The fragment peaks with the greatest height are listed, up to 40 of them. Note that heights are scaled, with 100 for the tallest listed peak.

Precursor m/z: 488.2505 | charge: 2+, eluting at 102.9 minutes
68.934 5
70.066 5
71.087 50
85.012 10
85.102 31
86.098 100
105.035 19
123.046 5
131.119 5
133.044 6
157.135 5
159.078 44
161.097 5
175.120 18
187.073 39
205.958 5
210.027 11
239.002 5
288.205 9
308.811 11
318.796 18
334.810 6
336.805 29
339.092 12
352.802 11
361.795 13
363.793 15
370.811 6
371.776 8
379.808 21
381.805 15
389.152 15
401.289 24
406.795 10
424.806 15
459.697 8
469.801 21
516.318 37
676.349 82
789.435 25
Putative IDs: {"DALC(cam)DLIR": 0.99}
Modified residues: carbamidomethylation on C4
Formula: C40H70N12O14S
Theoretical neutral mass: 974.4855 Da
Matched intensity: 52%
Backbone bonds with an ion: 6 of 7
Measured neutral mass: 974.486 Da
Residues whose order the peaks leave open: D1-A2
Matched peaks: 86.098 = imm L/I, 676.349 = y5, 159.078 = a2, 187.073 = b2, 516.318 = y4, 789.435 = y6, 401.289 = y3, 175.120 = y1, 389.152 = int. LC(cam)D, 288.205 = y2, 133.044 = imm C(cam)

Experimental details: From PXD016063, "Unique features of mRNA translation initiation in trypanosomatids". Species in the dataset: Leishmania tarentolae and Trypanosoma cruzi strain CL Brener. The sample was digested using trypsin. Run on Q Exactive.